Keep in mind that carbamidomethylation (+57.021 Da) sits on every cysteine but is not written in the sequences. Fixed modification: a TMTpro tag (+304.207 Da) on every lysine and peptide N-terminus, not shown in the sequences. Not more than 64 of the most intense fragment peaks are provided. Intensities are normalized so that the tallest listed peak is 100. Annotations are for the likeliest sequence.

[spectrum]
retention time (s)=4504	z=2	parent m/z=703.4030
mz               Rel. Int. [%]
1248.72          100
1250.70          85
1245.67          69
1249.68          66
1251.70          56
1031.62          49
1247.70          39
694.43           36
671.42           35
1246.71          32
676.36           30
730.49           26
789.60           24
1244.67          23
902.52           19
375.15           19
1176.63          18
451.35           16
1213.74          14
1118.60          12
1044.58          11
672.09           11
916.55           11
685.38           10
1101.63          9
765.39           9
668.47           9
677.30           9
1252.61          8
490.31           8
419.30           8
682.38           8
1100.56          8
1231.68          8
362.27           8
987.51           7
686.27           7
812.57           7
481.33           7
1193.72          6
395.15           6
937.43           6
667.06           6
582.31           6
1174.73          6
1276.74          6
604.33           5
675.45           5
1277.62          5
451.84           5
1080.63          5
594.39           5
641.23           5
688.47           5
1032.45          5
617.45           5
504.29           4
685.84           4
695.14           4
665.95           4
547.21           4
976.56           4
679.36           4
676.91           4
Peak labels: 375.15 y3 | 504.29 y4 | 617.45 y5 | 730.49 y6 | 916.55 y8 | 987.51 y9 | 1044.58 y10 | 362.27 b1 | 419.30 b2 | 490.31 b3 | 547.21 b4 | 676.36 b5 | 789.60 b6 | 902.52 b7 | 1031.62 b8 | 1118.60 b9 | 1231.68 b10 | 1100.56 b9-H2O | 1213.74 b10-H2O | 694.43 precursor-H2O^2 | 1032.45 b8 iso1
Candidate peptides:
  GGAGELLESIR (0.99)
Modified residues: only the fixed ones
Molecular formula: C54[13C]7H105N15[15N]2O20
Calculated mass: 1404.7897 Da
Precursor error: +1.2 ppm
Matched intensity: 30%
Cleavages seen: 10 of 10
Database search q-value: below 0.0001
Source protein: Phenylalanine--tRNA ligase beta subunit (pheT, A0A291Q3X9)
Position in protein: 770-780
Organism: Streptomyces formicae
Measured neutral mass: 1404.791 Da
Order not fixed by the main ion series: none

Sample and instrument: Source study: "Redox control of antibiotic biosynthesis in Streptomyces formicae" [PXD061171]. Sample from Streptomyces formicae. The peptides result from digestion with trypsin. Fragmentation was carried out by CID, with Orbitrap Eclipse as the instrument. Fragment masses are of low resolution, good to about 0.5 m/z.